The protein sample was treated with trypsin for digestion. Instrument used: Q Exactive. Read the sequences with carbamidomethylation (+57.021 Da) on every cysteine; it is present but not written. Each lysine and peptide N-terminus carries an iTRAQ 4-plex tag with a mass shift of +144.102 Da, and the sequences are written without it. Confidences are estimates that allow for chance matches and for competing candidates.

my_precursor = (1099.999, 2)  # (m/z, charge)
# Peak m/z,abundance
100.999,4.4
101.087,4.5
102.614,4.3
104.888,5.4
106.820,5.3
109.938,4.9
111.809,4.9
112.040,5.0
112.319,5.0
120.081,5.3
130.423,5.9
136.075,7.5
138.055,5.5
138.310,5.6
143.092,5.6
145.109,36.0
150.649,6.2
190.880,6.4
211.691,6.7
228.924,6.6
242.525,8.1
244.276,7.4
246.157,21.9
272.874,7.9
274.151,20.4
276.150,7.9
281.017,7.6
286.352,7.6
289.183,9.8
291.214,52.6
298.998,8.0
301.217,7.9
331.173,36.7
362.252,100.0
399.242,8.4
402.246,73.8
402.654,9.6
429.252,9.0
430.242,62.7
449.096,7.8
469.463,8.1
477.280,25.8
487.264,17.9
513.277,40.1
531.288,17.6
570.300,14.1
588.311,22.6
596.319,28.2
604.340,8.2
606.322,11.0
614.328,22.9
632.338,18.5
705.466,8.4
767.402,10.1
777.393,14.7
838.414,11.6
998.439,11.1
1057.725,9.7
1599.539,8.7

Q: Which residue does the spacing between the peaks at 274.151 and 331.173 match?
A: For a gap of 57.022, the match is glycine (G), with residue mass 57.021.

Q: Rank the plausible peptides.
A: EGVTTYFSGDCTMEDAK
Confidence: firm
Competing matches: none close

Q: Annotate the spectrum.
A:
ion	m/z
y2	362.25
a3	402.25
b3	430.24
y1	291.21
b4-H2O	513.28
b2	331.17
intact tag	145.11
y3	477.28
b5-H2O	614.33
y4-H2O	588.31
a1	246.16
b1	274.15
b5	632.34
b4	531.29
b6-H2O	777.39
y6	838.41
y7	998.44
y4	606.32
a5	604.34
imm. Y	136.08
imm. F	120.08

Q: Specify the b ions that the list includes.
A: b1, b2, b3, b4 and b5.

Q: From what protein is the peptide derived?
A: Dipeptidyl peptidase 3 (Dpp3, Q99KK7), residues 166 to 182; the same sequence is also encoded elsewhere (other genes: 1).

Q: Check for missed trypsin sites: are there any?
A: No missed cleavages.